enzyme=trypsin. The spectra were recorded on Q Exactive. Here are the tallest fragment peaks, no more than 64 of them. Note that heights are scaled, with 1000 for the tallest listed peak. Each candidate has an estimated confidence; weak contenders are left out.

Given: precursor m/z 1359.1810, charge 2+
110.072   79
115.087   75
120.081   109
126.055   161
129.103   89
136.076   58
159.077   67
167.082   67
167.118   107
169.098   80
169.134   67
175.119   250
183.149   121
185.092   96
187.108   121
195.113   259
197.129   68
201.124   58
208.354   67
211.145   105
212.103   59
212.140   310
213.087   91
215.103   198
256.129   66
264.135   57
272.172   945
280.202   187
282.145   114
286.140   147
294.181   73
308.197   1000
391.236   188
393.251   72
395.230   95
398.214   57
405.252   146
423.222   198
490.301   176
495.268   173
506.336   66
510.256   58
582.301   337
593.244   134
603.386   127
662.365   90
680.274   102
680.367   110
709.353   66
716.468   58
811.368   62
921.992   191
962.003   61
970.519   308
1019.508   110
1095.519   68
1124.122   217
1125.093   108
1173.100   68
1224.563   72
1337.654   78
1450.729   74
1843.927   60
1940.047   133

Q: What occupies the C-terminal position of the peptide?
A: Arginine, symbol R.

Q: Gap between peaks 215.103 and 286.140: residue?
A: Observed difference: 71.037. Matching residue: alanine (A). Residue mass: 71.037.

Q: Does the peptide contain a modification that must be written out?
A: Yes. Mods: phosphorylation on S24.

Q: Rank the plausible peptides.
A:
1) DVASPPLPPPVVILENGINDSPGS[+79.9663]PR [99%]

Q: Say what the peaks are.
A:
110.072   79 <unassigned>
115.087   75 <unassigned>
120.081   109 <unassigned>
126.055   161 <unassigned>
129.103   89 <unassigned>
136.076   58 <unassigned>
159.077   67 <int(AS)>
167.082   67 <int(SP-H2O)>
167.118   107 <int(PP-CO)>
169.098   80 <unassigned>
169.134   67 <int(PV-CO)>
175.119   250 <y1>
183.149   121 <int(PL-CO)>
185.092   96 <int(SP)>
187.108   121 <a2>
195.113   259 <int(PP)>
197.129   68 <int(PV)>
201.124   58 <unassigned>
208.354   67 <unassigned>
211.145   105 <int(PL)>
212.103   59 <unassigned>
212.140   310 <unassigned>
213.087   91 <unassigned>
215.103   198 <b2>
256.129   66 <int(ASP)>
264.135   57 <int(SPP-H2O)>
272.172   945 <y2>
280.202   187 <unassigned>
282.145   114 <int(SPP)>
286.140   147 <b3>
294.181   73 <int(PPV)>
308.197   1000 <int(PPL)>
391.236   188 <int(PPPV)>
393.251   72 <int(PPVV)>
395.230   95 <int(SPPL)>
398.214   57 <y4-H3PO4>
405.252   146 <int(PPLP)>
423.222   198 <unassigned>
490.301   176 <int(PPPVV)>
495.268   173 <y5-H3PO4>
506.336   66 <int(PPVVI)>
510.256   58 <unassigned>
582.301   337 <y6-H3PO4>
593.244   134 <y5>
603.386   127 <int(PPPVVI)>
662.365   90 <unassigned>
680.274   102 <y6>
680.367   110 <b7>
709.353   66 <unassigned>
716.468   58 <unassigned>
811.368   62 <y8-H3PO4>
921.992   191 <y18-H3PO4++>
962.003   61 <unassigned>
970.519   308 <y19-H3PO4++>
1019.508   110 <y19++>
1095.519   68 <y11-H3PO4>
1124.122   217 <unassigned>
1125.093   108 <unassigned>
1173.100   68 <y22++>
1224.563   72 <y12-H3PO4>
1337.654   78 <y13-H3PO4>
1450.729   74 <y14-H3PO4>
1843.927   60 <unassigned>
1940.047   133 <unassigned>

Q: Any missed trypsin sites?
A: There are none.